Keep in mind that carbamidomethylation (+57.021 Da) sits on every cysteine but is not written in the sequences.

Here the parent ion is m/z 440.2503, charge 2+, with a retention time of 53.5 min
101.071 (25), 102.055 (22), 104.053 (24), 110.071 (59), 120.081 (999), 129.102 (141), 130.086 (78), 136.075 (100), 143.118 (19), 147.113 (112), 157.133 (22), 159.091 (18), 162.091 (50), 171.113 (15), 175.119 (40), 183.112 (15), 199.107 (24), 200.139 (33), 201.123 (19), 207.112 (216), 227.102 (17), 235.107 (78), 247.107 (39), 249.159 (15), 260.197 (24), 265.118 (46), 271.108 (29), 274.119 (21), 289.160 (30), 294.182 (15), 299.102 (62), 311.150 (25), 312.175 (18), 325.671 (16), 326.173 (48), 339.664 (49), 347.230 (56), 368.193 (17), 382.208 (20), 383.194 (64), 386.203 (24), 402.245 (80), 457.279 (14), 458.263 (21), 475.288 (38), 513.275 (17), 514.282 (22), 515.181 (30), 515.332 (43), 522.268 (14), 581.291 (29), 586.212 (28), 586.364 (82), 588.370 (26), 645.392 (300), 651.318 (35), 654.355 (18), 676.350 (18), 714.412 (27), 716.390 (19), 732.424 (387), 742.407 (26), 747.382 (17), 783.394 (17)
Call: FSGLQSLK (very strong, 99%)
Modified residues: none
Elemental formula: C40H66N10O12
Explained intensity: 66%
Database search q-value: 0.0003
Protein: 3-phosphoshikimate 1-carboxyvinyltransferase (aroA, A0A6N2VEU9)
Location: 313-320
Taxon: Bacteroides intestinalis
Measured neutral mass: 878.486 Da
Order not shown by the fragments: none
Marked peaks: F immonium (120.081), y7 (732.424), y6 (645.392), a2 (207.112), y1-H2O (129.102), y1 (147.113), b2 (235.107), y1-NH3 (130.086), y3 (347.230), y4 (475.288), y7-H2O (714.412), y5 (588.370), Q immonium (101.071), y2 (260.197), SGLQ internal (386.203), y4-NH3 (458.263), b3-H2O (274.119), SL internal (201.123), GL-CO internal (143.118), SL-H2O internal (183.112), GL internal (171.113), y4-H2O (457.279)

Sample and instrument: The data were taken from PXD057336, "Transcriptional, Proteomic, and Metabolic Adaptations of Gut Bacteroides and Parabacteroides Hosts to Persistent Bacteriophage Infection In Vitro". Proteins were digested with trypsin. Fragment spectra were generated by HCD and measured on Orbitrap Exploris 480.